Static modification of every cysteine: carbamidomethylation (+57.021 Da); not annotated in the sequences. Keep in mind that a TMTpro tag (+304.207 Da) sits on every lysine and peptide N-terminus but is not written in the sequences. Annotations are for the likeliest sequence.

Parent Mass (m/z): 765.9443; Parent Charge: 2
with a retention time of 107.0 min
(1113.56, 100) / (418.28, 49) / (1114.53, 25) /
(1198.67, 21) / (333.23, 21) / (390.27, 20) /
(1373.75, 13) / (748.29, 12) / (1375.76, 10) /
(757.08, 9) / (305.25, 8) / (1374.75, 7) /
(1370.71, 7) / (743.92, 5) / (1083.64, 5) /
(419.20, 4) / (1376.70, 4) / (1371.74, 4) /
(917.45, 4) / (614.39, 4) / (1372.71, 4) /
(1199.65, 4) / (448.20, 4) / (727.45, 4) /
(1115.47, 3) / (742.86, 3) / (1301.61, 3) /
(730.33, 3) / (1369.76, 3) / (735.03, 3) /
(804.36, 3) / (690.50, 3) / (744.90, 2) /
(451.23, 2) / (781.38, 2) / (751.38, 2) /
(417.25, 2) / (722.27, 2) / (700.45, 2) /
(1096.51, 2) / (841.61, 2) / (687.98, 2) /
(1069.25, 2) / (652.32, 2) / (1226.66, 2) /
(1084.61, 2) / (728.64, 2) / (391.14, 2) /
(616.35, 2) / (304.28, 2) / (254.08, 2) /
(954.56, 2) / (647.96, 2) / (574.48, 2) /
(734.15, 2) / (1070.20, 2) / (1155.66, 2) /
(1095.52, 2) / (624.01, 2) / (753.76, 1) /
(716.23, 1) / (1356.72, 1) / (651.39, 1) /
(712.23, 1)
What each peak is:
1113.56	y10
418.28	b1
1114.53	y10 isotope
1198.67	b8
333.23	y3
390.27	a1
757.08	precursor-H2O 2+
1083.64	b7
419.20	b1 isotope
917.45	y8
614.39	b3
1199.65	b8 isotope
448.20	y4
727.45	b4
804.36	y7
1084.61	b7 isotope
728.64	b4 isotope
1356.72	b10
Sequences that fit:
* IPVINLEDGTR | 0.99
Mods: only the fixed ones | Molecular formula: C61[13C]7H116N16[15N]2O21 | Monoisotopic mass: 1529.8738 Da | Precursor mass error: +0.2 ppm | Bond coverage: 6 of 10 | Protein match: Chromodomain-helicase-DNA-binding protein 7 (CHD7, Q9P2D1) | Protein positions: 2569-2579

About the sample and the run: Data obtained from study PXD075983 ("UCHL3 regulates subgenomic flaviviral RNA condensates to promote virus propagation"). The sample under study is from Homo sapiens. Sample details: strain: HEK293; material: streptavidin pulldown of cell lysate; extract: biotinylated proteins (BASU proximity labelling, streptavidin enrichment); mixed conditions: ZIKV sfRNA-BoxB or control RNA motif, Zika virus or mock infection. The digesting enzyme was trypsin. Instrument used: Q Exactive HF. Fragmentation used: CID. Fragments were measured at unit resolution, so match them within 0.5 m/z.